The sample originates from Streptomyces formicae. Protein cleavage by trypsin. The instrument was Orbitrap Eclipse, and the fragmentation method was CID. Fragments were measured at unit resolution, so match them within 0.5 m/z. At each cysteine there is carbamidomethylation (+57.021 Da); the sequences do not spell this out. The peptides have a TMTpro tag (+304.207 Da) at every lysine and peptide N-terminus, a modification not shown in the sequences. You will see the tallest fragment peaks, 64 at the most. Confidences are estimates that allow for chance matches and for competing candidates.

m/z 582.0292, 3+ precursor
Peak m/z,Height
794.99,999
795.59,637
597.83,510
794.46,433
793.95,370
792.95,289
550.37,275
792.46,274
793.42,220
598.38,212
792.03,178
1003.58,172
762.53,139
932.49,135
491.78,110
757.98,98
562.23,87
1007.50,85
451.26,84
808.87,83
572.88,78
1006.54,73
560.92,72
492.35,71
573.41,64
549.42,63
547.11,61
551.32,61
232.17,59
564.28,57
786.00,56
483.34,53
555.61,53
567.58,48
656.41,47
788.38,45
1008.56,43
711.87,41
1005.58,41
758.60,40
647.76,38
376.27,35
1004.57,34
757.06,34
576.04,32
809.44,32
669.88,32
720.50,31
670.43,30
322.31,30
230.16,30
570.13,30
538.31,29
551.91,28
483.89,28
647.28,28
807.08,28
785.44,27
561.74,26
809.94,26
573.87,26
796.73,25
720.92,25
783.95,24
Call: TVHALRPDVK
Match confidence: probable
Other contenders: none in contention
PTMs: only the fixed ones
Monoisotopic mass: 1743.0652 Da
Error: +0.3 ppm
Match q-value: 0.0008
Protein match: Glycerophosphoryl diester phosphodiesterase (KY5_1899, A0A291Q610)
Protein's organism: Streptomyces formicae
Measured neutral mass: 1743.066 Da
Stretches of unproven order: V2-H3, A4-R6, P7-D8
Matched peaks:
597.83 → b8^2
550.37 → y2
762.53 → y4
491.78 → b6^2
451.26 → y1
551.32 → y2 iso1
669.88 → y9^2
551.91 → y7^2